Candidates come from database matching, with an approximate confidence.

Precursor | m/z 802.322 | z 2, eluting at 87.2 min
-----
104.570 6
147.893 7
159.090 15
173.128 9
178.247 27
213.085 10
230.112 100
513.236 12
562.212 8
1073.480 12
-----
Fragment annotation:
y2-NH3 213.09
y2 230.11
y5 513.24
Assignment: DGPM[+15.9949]SYYNFGPEPN (60%) or another sequence or form (40%)

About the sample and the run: Sample details: organism: Saccharomyces cerevisiae. Enzyme used for proteolysis: trypsin. The data were collected using HCD fragmentation.